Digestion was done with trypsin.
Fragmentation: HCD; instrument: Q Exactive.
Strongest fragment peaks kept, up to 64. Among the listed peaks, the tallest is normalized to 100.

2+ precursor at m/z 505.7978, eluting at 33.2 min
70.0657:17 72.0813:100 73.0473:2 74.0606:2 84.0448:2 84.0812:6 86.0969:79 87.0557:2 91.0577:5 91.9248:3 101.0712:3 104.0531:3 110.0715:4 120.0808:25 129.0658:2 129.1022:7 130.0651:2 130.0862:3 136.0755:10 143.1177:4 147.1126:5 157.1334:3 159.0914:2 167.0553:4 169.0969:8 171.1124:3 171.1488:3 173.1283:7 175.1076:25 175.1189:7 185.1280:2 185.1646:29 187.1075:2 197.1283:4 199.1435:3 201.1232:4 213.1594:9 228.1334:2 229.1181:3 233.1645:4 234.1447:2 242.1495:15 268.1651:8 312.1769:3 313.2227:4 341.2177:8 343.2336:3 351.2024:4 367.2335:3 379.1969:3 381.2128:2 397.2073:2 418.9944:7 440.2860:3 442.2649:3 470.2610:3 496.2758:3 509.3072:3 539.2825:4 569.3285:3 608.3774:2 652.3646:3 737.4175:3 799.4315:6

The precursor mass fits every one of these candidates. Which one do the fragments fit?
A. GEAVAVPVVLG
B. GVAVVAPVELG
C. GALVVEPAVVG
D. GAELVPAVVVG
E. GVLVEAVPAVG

Answer: C
How many b and y ions match? 0 for A, 1 for B, 8 for C, 4 for D and 3 for E.

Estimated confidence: 99%
Marked peaks: y2 = 175.1076; y5 = 442.2649; b2 = 129.0658; b3 = 242.1495; b4 = 341.2177; b5 = 440.2860; b6 = 569.3285; b8 = 737.4175; y7-H2O = 652.3646; a2 = 101.0712; a4 = 313.2227; int AV-CO = 143.1177; int AL-CO = 157.1334; int PA = 169.0969; int AV = 171.1124; int VV-CO = 171.1488; int AL = 185.1280; int LV-CO = 185.1646; int VV = 199.1435; int VE-CO = 201.1232; int LV = 213.1594; int VE = 229.1181; int PAV = 268.1651; int PAVV = 367.2335; int VEPA = 397.2073; imm P = 70.0657; imm V = 72.0813; imm E-H2O = 84.0448; imm L/I = 86.0969